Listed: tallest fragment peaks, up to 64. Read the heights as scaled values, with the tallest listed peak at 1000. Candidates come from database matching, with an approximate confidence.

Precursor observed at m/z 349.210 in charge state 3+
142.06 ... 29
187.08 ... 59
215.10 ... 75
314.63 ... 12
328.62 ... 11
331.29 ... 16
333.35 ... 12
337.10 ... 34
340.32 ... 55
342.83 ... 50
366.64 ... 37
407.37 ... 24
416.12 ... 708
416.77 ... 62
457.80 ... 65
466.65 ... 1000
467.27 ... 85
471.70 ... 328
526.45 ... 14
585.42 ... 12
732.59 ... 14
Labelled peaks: 585.42 = y4 | 732.59 = y5 | 366.64 = y5++ | 416.12 = y6++ | 466.65 = y7++ | 215.10 = b2 | 407.37 = y6-H2O++ | 457.80 = y7-H2O++
Candidate: ITVFTYK(+8.01)R(+10.01), very strong
Chemical formula: C37[13C]12H78N6[15N]6O12
Calculated mass: 1044.6087 Da
Matched intensity: 72%
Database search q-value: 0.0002
From protein: Large ribosomal subunit protein bL21 (rplU, A6QHI9)
Residues: 71-78
Taxon: Staphylococcus aureus

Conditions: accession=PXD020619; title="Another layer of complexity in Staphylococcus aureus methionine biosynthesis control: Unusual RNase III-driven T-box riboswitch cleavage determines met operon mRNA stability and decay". Sample from Staphylococcus aureus subsp. aureus str. Newman. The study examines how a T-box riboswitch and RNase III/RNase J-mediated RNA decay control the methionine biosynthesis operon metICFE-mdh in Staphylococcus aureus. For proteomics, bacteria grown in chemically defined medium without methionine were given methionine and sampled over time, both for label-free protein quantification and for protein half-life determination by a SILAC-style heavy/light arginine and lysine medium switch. The enzyme used for digestion was trypsin. The spectra were recorded with CID fragmentation. MS2 resolution: low (0.5 m/z tolerance).